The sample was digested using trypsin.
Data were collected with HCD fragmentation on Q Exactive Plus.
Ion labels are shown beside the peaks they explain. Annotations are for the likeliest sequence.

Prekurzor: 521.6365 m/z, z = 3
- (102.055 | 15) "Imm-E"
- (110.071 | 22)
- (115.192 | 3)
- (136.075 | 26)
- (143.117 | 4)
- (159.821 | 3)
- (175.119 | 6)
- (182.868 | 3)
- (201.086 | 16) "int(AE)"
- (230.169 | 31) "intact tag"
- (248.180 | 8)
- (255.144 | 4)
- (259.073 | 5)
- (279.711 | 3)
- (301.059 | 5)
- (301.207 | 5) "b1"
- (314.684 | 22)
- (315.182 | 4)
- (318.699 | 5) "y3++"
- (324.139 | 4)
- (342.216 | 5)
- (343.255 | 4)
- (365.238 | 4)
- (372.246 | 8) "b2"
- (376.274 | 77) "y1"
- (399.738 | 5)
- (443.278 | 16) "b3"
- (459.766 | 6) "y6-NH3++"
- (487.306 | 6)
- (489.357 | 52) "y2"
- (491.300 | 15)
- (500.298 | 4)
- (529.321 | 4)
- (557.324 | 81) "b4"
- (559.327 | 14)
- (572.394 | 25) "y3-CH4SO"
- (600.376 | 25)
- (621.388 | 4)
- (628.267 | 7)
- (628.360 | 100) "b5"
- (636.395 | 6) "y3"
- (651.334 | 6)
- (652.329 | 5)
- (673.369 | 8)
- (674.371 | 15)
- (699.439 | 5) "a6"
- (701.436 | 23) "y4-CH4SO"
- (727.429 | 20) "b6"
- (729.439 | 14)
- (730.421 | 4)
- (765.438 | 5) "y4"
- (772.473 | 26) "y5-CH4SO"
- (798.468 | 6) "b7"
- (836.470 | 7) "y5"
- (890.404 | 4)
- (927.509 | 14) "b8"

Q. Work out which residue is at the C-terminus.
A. K (lysine).

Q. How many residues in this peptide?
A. Length: 11 residues.

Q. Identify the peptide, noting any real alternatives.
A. (tmt)-AAANAVAEM(ox)LK(tmt) - near certain

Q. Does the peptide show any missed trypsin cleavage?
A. No, none.

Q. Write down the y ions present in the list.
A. y1, y2, y3, y4 and y5.

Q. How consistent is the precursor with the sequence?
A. The calculated value is m/z 521.6374, and the resulting error is -1.7 ppm.